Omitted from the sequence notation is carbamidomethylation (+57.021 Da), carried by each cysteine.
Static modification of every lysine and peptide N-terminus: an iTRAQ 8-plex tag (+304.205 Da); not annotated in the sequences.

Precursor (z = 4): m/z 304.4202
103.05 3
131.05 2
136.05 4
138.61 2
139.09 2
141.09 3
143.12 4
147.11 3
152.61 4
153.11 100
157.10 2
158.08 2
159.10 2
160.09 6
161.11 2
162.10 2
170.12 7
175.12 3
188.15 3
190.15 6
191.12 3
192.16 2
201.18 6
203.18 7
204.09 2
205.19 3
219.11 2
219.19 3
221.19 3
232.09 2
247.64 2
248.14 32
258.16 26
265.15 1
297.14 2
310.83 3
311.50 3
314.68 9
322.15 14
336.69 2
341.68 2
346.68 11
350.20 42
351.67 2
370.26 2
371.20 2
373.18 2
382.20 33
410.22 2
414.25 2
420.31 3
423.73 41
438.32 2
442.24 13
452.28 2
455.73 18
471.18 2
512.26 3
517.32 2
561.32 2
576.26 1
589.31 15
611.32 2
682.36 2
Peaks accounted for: y(1) +R = 175.12; y(2) +M[+15.9949] = 322.15; y(4)^2+ +RD = 297.14; y(5)^2+ +V = 346.68; y(6)^2+ +A = 382.20; b(1) +F = 452.28; y(2)-CH4SO = 258.16; y(3)-CH4SO = 373.18; y(4)-NH3 = 576.26; y(4)-CH4SO^2+ = 265.15; y(5)-CH4SO^2+ = 314.68; y(6)-CH4SO^2+ = 350.20
Top hit: FAVRDM[+15.9949]R [90%]
Modifications: oxidation on M6
Elemental formula: C45[13C]7H87N16[15N]O14S
Mass error: -2.2 ppm
Bonds covered: 5 of 6
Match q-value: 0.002
Protein's organism: Phaeodactylum tricornutum
Precursor neutral mass: 1213.652 Da
Residues the ladder does not order: R4-D5

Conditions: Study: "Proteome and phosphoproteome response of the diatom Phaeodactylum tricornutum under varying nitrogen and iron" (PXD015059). The sample was sourced from Phaeodactylum tricornutum. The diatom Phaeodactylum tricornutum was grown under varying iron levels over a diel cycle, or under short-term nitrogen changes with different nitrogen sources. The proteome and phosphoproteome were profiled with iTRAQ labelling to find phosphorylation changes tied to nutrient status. Conditions of this sample: material: cells. Peptides were generated by digestion with trypsin. Data were collected on LTQ Orbitrap Velos.